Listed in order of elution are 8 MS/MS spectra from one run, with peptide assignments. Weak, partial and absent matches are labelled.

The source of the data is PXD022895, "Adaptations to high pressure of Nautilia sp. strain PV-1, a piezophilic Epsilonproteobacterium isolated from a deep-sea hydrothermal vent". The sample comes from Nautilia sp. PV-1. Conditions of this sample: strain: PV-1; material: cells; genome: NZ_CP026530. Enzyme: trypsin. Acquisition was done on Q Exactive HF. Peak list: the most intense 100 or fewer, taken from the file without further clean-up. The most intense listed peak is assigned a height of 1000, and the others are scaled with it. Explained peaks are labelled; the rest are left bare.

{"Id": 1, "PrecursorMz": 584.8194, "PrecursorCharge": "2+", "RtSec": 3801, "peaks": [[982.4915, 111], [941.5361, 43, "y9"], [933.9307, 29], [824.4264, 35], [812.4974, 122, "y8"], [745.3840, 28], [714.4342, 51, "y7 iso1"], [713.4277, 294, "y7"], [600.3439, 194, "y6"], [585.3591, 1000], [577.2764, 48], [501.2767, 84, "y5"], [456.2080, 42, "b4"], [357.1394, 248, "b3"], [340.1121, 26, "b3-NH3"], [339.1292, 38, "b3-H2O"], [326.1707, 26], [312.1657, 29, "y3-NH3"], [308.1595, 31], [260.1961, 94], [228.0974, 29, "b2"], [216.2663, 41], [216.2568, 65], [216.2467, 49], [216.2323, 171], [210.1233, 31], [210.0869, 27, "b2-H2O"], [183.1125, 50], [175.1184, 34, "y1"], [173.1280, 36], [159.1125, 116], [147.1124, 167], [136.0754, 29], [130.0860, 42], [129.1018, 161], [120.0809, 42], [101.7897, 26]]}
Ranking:
1. (+26)-NSEVIVATPGR, 85%
Theoretical neutral mass: 1167.6248 Da; Precursor neutral mass: 1167.624 Da

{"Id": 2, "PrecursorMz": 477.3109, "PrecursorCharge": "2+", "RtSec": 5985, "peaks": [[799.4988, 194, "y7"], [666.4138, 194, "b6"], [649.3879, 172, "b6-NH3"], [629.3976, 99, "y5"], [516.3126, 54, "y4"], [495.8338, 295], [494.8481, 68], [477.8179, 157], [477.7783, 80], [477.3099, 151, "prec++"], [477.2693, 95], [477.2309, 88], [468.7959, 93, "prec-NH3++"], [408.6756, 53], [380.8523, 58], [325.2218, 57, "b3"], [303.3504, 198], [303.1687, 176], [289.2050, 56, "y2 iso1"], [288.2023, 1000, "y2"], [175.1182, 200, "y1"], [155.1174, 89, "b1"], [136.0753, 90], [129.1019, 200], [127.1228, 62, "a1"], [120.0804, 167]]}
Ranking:
1. (+26)-KGIIIDLR, 90%
Theoretical neutral mass: 952.6070 Da; Precursor neutral mass: 952.607 Da

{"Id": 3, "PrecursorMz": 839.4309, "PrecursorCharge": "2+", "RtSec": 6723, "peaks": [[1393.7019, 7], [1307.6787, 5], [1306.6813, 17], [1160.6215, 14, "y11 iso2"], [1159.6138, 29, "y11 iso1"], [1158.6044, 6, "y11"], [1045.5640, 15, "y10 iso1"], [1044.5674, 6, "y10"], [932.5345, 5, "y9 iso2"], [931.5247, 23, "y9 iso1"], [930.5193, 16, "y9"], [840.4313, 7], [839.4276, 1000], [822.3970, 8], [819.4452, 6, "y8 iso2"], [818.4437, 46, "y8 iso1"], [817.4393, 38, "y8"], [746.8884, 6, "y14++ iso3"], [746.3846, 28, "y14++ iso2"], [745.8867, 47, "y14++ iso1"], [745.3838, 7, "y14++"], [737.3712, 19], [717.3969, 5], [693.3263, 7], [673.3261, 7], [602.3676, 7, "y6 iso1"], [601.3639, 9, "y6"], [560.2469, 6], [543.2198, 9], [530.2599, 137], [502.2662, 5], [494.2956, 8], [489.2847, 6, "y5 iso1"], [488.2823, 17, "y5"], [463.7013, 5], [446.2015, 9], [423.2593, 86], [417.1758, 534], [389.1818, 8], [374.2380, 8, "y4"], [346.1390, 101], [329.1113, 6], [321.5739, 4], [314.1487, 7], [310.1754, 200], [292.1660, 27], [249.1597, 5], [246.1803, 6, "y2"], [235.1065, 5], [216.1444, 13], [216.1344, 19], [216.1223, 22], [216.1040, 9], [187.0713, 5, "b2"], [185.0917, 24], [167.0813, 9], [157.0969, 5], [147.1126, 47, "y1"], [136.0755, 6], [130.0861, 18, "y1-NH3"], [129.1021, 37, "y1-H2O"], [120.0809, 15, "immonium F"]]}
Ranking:
1. GEPSFNNLTDINGAVK at M+2, 90%
Molecular formula: C72H114N20O26; Theoretical neutral mass: 1674.8213 Da; Precursor neutral mass: 1676.847 Da (M+2 peak)

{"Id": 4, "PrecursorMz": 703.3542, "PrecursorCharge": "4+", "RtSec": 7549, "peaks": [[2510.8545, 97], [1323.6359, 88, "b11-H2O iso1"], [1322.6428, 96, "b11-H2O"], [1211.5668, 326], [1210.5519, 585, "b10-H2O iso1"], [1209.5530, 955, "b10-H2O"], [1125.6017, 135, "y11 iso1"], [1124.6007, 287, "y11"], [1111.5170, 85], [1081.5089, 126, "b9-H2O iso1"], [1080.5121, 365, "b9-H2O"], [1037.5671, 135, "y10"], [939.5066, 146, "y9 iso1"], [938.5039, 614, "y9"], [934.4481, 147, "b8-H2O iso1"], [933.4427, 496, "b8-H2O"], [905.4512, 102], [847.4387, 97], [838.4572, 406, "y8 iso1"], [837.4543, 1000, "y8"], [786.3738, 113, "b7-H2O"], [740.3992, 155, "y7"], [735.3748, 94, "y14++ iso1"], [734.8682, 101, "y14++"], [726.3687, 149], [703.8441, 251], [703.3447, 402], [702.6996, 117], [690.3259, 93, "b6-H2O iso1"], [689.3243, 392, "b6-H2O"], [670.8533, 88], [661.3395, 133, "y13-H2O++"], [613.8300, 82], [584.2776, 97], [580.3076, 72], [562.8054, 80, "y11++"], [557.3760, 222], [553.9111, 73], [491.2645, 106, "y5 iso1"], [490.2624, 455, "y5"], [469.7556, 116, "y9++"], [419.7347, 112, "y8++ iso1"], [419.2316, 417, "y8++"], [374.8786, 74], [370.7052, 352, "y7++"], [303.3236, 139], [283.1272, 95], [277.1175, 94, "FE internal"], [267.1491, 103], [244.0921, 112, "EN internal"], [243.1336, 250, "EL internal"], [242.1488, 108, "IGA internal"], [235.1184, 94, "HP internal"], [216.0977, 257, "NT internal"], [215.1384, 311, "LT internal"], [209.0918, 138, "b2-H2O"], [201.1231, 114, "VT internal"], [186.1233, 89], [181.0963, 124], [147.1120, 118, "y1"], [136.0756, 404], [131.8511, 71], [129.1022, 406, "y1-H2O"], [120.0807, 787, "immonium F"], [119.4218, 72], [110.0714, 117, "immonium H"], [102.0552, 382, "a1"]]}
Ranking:
1. EPLTEHPFFELENTSVTPHIGANTK at M+2, 90%
Molecular formula: C126H190N32O41; Theoretical neutral mass: 2807.3766 Da; Precursor neutral mass: 2809.388 Da (M+2 peak)

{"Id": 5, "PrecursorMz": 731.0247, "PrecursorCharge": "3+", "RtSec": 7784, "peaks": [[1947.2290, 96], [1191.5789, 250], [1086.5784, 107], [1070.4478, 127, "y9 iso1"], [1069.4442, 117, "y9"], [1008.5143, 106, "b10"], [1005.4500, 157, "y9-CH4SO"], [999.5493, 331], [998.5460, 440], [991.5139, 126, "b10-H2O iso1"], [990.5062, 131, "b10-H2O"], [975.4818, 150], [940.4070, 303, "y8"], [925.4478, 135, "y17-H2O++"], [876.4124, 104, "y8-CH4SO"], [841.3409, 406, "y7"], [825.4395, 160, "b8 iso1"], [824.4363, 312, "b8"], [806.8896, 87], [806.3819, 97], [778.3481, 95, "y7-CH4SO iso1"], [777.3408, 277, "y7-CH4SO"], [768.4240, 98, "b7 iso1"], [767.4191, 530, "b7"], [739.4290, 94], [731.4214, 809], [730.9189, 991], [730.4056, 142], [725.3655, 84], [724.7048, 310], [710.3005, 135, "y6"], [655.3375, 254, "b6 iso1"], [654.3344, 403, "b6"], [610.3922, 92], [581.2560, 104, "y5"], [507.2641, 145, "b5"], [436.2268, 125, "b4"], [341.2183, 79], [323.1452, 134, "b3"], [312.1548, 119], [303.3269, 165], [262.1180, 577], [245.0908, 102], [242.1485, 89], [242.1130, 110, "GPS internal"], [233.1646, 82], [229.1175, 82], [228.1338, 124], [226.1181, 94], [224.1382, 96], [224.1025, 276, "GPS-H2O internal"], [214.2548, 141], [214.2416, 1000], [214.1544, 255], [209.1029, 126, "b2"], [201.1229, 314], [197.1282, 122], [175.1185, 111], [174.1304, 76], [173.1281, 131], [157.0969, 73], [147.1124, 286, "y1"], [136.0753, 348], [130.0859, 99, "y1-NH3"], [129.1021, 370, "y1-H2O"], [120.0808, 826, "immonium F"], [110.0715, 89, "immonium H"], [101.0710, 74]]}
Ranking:
1. AHNIAFIGPSLEVMETM(ox)ADK at M+1, 99%
Molecular formula: C95H152N24O31S2; Theoretical neutral mass: 2189.0497 Da; Precursor neutral mass: 2190.052 Da (M+1 peak)

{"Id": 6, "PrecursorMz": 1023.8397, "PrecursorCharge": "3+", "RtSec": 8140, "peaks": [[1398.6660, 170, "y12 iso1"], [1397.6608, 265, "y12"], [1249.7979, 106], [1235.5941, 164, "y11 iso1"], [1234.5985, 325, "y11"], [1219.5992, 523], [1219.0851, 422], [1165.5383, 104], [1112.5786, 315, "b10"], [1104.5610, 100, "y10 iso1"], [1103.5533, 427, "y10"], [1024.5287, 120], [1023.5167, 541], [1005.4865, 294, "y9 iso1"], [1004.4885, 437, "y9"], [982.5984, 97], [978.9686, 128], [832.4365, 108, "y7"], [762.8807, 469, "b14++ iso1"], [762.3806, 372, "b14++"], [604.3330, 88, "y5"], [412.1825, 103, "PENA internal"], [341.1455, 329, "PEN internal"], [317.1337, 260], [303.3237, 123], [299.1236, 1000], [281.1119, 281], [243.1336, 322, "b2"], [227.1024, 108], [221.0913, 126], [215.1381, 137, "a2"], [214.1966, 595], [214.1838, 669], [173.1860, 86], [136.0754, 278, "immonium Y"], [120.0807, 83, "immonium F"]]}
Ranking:
1. EILEGKVDDLPENAFYMVGDLDEAKEK at M+2, 90%
Molecular formula: C135H211N31O48S; Theoretical neutral mass: 3066.4743 Da; Precursor neutral mass: 3068.497 Da (M+2 peak)

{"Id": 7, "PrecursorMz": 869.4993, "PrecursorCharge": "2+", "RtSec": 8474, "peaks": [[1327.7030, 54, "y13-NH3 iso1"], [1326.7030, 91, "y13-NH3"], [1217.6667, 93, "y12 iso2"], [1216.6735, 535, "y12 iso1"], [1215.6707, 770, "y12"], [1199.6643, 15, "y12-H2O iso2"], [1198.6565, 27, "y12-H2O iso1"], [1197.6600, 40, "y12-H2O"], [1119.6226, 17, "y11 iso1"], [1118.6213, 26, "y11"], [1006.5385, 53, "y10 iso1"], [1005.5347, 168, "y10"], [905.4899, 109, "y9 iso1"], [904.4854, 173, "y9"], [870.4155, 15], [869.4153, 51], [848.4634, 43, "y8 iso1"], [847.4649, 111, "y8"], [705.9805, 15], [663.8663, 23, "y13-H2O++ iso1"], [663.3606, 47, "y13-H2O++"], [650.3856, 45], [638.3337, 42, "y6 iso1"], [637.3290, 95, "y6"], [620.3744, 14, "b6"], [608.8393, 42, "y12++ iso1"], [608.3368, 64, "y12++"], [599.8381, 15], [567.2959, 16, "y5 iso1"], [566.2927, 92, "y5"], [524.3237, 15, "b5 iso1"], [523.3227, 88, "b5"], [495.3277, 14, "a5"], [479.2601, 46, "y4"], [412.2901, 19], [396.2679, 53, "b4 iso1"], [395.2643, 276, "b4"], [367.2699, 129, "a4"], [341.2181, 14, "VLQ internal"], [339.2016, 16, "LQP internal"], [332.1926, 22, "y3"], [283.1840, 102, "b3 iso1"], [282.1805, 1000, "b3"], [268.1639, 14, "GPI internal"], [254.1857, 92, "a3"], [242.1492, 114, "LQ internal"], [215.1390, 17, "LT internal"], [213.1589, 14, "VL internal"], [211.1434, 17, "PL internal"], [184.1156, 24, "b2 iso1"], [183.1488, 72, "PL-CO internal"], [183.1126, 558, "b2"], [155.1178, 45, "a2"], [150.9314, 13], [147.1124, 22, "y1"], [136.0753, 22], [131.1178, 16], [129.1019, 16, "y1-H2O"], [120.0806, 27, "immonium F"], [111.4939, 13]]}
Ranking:
1. (+26)-VGVLQPLTGPIASFGQK, 90%
Theoretical neutral mass: 1736.9825 Da; Precursor neutral mass: 1736.984 Da

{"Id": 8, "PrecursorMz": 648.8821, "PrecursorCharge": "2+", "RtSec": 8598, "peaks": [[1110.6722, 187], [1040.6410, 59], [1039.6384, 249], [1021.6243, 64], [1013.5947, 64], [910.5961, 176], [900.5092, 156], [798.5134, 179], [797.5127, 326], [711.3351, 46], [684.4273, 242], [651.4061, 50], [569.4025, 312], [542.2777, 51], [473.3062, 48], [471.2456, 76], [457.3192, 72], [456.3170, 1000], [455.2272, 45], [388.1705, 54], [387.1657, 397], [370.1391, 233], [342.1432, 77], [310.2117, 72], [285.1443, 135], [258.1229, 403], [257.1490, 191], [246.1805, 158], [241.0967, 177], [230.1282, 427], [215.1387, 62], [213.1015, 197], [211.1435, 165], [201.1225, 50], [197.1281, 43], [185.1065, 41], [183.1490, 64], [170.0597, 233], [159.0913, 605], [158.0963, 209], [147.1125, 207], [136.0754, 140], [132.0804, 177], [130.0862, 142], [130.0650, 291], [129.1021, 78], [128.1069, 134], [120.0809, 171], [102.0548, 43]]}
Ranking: none found
Precursor neutral mass: 1295.750 Da